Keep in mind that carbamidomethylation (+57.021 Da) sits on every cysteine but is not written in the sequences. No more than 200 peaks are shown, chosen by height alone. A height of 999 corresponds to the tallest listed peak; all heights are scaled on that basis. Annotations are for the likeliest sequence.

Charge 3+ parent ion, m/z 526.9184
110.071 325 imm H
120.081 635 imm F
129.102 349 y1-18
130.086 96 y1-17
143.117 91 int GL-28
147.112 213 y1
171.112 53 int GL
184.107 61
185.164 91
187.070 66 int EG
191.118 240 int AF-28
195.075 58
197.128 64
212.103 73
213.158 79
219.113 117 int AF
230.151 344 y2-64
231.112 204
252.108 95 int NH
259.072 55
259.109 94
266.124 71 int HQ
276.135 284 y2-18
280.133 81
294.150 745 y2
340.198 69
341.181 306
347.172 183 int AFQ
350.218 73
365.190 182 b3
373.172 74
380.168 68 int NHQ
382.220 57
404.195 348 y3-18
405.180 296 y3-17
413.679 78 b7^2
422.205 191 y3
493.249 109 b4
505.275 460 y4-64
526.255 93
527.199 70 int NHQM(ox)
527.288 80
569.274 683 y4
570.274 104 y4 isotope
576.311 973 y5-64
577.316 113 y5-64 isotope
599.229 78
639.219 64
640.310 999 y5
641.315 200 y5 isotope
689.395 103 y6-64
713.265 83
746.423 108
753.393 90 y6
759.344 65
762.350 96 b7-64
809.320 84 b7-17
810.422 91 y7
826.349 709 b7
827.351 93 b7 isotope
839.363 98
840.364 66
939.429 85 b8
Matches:
1. LNHQM(ox)EGLAFQM(ox)K | 99%
Modifications: oxidation on M5 and oxidation on M12
Monoisotopic mass: 1577.7330 Da
Error: +0.2 ppm
Intensity explained: 82%
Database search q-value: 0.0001

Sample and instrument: The digestion used trypsin. Run on Q Exactive Plus.